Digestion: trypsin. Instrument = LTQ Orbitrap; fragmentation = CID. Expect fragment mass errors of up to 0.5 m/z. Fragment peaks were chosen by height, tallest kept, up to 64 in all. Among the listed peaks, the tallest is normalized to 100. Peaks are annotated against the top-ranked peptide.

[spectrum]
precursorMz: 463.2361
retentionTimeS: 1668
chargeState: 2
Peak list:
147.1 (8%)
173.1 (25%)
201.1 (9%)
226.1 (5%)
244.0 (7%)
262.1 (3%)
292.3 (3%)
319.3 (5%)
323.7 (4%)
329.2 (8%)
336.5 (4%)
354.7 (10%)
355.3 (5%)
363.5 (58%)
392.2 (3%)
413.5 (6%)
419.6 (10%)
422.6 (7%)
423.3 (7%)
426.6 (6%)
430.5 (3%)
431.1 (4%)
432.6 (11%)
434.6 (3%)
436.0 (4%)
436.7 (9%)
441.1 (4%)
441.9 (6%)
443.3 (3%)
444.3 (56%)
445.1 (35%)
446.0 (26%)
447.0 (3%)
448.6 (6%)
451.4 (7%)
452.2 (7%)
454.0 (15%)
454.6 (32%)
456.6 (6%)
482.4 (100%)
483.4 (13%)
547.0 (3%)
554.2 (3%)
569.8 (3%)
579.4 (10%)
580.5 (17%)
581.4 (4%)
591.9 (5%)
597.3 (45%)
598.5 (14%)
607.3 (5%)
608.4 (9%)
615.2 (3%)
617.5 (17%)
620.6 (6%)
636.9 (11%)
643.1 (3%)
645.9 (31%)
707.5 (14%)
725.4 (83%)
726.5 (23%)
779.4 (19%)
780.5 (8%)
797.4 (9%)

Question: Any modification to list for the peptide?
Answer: No, none.

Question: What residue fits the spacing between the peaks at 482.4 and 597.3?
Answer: Observed 114.9, residue mass 115.0, matched to aspartate (D).

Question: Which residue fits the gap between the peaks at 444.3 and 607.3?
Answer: Measured gap 163.0 versus residue mass 163.1: a match to tyrosine (Y).

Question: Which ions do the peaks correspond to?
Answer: 147.1 (y1), 173.1 (a2), 201.1 (b2), 262.1 (y2), 319.3 (y3), 329.2 (b3), 363.5 (y6++), 444.3 (b4), 454.6 (p-H2O++), 482.4 (y4), 483.4 (y4 iso1), 579.4 (a5 or y5-H2O), 597.3 (y5), 598.5 (y5 iso1), 607.3 (b5), 707.5 (y6-H2O), 725.4 (y6), 726.5 (y6 iso1), 779.4 (b7), 780.5 (b7 iso1)

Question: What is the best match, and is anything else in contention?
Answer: SLKDYGDK
Match probability: 99%

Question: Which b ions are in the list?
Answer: b2, b3, b4, b5 and b7.